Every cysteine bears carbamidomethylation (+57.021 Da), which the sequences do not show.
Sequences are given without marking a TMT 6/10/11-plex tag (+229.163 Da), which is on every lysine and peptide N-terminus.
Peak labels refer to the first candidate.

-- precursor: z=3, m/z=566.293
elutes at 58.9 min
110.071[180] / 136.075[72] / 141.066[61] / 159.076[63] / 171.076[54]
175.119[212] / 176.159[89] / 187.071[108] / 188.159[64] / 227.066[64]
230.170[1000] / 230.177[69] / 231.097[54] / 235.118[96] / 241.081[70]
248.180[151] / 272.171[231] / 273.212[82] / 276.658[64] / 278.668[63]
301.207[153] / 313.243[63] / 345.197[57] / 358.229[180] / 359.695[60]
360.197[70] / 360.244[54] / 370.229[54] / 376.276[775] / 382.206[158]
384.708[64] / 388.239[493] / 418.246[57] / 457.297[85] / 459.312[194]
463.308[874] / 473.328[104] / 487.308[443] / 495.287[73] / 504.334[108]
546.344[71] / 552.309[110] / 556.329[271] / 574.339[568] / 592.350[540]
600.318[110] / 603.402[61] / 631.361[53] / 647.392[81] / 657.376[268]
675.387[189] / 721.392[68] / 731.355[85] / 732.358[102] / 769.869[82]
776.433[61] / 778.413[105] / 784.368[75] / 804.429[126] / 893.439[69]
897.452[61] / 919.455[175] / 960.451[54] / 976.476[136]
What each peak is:
376.28	y1 +K
463.31	y2 +S
592.35	y3 +E
721.39	y4 +E
778.41	y5 +G
893.44	y6 +D
301.21	b1 +A
388.24	b2 +S
487.31	b3 +V
574.34	b4 +S
675.39	b5 +T
804.43	b6 +E
919.46	b7 +D
976.48	b8 +G
370.23	b2-18
556.33	b4-18
657.38	b5-18
273.21	a1
360.24	a2
459.31	a3
546.34	a4
647.39	a5
776.43	a6
159.08	int(GE-28)
187.07	int(GE)
231.10	int(TE)
230.17	cleaved tag
Matches:
* ASVSTEDGEESK - 0.99
Modifications: only the fixed ones; Monoisotopic mass: 1695.8569 Da; Share of listed intensity explained: 67%; Bonds covered: 11 of 11; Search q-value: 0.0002; Order not fixed by the main ion series: none

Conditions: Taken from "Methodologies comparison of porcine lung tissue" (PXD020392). Sample species: Sus scrofa domesticus. Lung proteins extracted by boiling in SDS/NP-40 lysis buffer, BCA and in-gel quantitation, TMT 11-plex labelling, peptide fractionation, Orbitrap LC-MS with MS2, SPS-MS3 or RTS-MS3 acquisition. Conditions of this sample: material: lung tissue; tmt mix: control and hydrogen sulfide inhalation lung samples; fraction: fraction 4. Proteins were cut into peptides with trypsin. Precursors were fragmented using HCD; instrument: Orbitrap Fusion Lumos.